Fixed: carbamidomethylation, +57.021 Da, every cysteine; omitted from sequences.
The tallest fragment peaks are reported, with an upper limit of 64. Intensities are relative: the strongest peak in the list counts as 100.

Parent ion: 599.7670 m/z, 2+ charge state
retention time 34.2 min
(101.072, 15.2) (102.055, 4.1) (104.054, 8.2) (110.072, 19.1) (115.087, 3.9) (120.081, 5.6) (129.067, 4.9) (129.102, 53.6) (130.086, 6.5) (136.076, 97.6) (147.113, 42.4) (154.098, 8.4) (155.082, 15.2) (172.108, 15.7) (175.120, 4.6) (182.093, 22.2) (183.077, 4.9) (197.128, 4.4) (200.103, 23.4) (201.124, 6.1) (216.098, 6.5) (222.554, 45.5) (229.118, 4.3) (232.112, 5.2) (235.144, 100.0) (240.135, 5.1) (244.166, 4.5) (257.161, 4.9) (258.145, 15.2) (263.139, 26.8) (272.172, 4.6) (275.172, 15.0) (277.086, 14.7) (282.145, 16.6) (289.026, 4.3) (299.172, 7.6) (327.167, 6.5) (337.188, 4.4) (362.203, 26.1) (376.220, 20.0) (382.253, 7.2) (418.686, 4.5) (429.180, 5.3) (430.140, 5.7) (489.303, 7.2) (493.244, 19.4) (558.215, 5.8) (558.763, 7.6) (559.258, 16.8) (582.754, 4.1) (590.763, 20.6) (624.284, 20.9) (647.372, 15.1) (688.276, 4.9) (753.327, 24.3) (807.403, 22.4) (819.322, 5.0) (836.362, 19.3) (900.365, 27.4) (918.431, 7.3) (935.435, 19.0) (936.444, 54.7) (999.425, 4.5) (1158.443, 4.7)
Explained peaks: y1+ +K 147.113; y2+ +Q 275.172; y3+ +S 362.203; y4+ +M 493.244; y5+ +M 624.284; y6+ +E 753.327; y7+ +M(+15.99) 900.365; y8+ +V 999.425; b2+ +QA 200.103; b3+ +V 299.172; y1-H2O+ 129.102; y1-NH3+ 130.086; y2-H2O+ 257.161; y2-NH3+ 258.145; y7-CH4SO+ 836.362; y8-CH4SO+ 935.435; b2-H2O+ 182.093; b2-NH3+ 183.077; b3-NH3+ 282.145; b4-NH3+ 429.180; b6-H2O+ 688.276; b7-H2O+ 819.322; a1+ 101.072; a2+ 172.108; precursor-H2O++ 590.763; imm E 102.055; imm M 104.054
Hits:
1. QAVM(+15.99)EMMSQK 99%
Mods: oxidation on M4; Error: +0.2 ppm; Protein: Prefoldin subunit 5 (PFDN5, Q99471); Neutral mass: 1197.519 Da; Residues the ladder does not order: Q1-A2

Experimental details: The sample originates from Homo sapiens. The sample: material: bladder tissue; method: LC-MS/MS, Q Exactive HF. Proteins were cut into peptides with trypsin. Fragmentation technique: HCD.